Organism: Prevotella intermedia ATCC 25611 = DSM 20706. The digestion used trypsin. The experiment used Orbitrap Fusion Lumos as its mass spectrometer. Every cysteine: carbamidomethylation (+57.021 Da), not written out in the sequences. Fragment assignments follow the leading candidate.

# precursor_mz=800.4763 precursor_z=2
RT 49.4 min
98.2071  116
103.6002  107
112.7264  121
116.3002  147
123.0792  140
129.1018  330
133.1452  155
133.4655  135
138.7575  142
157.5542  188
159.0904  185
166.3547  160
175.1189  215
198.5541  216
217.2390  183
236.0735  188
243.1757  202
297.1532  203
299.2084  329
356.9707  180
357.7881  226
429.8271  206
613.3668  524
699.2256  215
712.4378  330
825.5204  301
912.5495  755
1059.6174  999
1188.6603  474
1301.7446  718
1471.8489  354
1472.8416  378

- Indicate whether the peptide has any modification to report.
  No modifications to list.

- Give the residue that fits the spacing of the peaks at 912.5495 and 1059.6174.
  That is a gap of 147.0679, so it matches phenylalanine (F) (residue mass 147.0684).

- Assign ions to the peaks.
  y1 +R 175.1189, y5 613.3668, y6 +V 712.4378, y7 +L 825.5204, y8 +S 912.5495, y9 +F 1059.6174, y10 +E 1188.6603, y11 +L 1301.7446, y13 +GI 1471.8489, b3 +KGI 299.2084, y13 isotope 1472.8416

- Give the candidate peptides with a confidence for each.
  1) KGILEFSLVPIVER - 0.99

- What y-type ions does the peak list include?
  y1, y5, y6, y7, y8, y9, y10, y11 and y13.

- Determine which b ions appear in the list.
  b3.

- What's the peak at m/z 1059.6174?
  The ion at m/z 1059.6174 is y9, corresponding to the last 9 residues (FSLVPIVER), charge 1+.